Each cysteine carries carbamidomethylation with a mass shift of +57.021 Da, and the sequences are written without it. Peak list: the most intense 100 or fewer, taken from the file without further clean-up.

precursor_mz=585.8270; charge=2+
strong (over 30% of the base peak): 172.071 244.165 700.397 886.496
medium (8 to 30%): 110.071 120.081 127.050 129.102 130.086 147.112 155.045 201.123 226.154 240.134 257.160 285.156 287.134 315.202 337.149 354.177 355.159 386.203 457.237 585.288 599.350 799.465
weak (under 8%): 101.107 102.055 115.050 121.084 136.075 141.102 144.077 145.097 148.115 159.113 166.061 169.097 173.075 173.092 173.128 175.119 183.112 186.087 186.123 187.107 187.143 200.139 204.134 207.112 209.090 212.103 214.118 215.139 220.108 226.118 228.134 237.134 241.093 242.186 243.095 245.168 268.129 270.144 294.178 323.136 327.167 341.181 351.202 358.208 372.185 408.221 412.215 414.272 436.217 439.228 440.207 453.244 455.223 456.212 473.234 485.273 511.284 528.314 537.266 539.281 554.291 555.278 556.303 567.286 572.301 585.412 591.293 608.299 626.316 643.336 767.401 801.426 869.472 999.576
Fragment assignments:
147.112	y1
244.165	y2
315.202	y3
414.272	y4
528.314	y5
599.350	y6
700.397	y7
799.465	y8
886.496	y9
999.576	y10
172.071	b2
285.156	b3
372.185	b4
572.301	b6
643.336	b7
129.102	y1-H2O
130.086	y1-NH3
226.154	y2-H2O
511.284	y5-NH3
869.472	y9-NH3
155.045	b2-NH3
268.129	b3-NH3
354.177	b4-H2O
355.159	b4-NH3
453.244	b5-H2O
554.291	b6-H2O
555.278	b6-NH3
626.316	b7-NH3
144.077	a2
257.160	a3
141.102	internal-AP-CO
145.097	internal-TA-CO
159.113	internal-SV-CO
169.097	internal-AP
173.092	internal-TA
173.128	internal-IS-CO
183.112	internal-IS-H2O
186.087	internal-AN
186.123	internal-NV-CO
187.107	internal-SV
200.139	internal-NI-CO
201.123	internal-IS
214.118	internal-NV
228.134	internal-NI
287.134	internal-TAN
386.203	internal-VTAN
101.107	imm(K)
148.115	y1 M+1
173.075	b2 M+1
245.168	y2 M+1
Potential peptides:
- GNISVTANVAPK - 99%
Chemical formula: C50H87N15O17; Theoretical neutral mass: 1169.6404 Da; Precursor mass error: -0.8 ppm; Intensity explained: 71%; Bonds covered: 10 of 11

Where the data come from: The proteins underwent trypsin digestion. The measurements were made on Q Exactive. Multiply charged fragments may be listed at their singly charged m/z, since the data were charge-deconvoluted.